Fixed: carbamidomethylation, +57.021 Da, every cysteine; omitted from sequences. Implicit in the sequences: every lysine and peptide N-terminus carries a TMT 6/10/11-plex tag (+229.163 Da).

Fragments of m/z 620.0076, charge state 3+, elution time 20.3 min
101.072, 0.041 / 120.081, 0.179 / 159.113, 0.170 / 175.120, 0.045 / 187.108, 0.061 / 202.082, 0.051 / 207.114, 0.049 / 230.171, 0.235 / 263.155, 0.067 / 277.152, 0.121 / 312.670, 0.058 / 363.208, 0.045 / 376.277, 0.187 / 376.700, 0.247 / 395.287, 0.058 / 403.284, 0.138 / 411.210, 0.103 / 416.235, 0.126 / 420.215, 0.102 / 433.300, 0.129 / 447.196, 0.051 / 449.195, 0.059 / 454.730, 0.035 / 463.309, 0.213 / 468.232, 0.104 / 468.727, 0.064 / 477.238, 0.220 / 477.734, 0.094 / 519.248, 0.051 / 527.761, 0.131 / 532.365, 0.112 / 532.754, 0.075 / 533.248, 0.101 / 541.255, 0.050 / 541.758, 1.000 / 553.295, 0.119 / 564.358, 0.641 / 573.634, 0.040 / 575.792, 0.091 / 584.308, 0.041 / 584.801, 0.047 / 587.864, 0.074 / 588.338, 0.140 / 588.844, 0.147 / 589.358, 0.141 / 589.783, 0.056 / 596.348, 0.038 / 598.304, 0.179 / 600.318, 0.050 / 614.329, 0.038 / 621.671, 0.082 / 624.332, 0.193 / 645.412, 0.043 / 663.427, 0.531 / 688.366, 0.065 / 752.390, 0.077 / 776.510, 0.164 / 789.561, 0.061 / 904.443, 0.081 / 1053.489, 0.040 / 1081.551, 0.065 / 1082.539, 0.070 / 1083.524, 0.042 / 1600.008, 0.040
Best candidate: ADHAQSNEIVTSK (99%)
Molecular formula: C73[13C]8H134N20[15N]2O27
Monoisotopic mass: 1856.9998 Da
Precursor mass error: +0.6 ppm
Cleavages seen: 11 of 12
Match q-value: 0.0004
Organism: Mus musculus
Stretches of unproven order: A1-D2
Peak assignments:
376.277: y1
463.309: y2
564.358: y3
663.427: y4
776.510: y5
416.235: b2
553.295: b3
277.152: b3^2+
624.332: b4
312.670: b4^2+
752.390: b5
376.700: b5^2+
420.215: b6^2+
477.238: b7^2+
541.758: b8^2+
598.304: b9^2+
645.412: y4-H2O
411.210: b6-H2O^2+
468.232: b7-H2O^2+
468.727: b7-NH3^2+
532.754: b8-H2O^2+
533.248: b8-NH3^2+
589.783: b9-NH3^2+
614.329: p-NH3^3+
202.082: internal SN
101.072: imm. Q
230.171: whole tag

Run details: Sample from Mus musculus. Brain proteins digested, TMT-labelled, pooled, high-pH reversed-phase fractionated; LC-MS/MS on Q Exactive. Conditions of this sample: material: brain; tmt mix: wobbler and wild type; fraction: 5. The peptides come from proteins digested with trypsin. Note that the instrument was Q Exactive.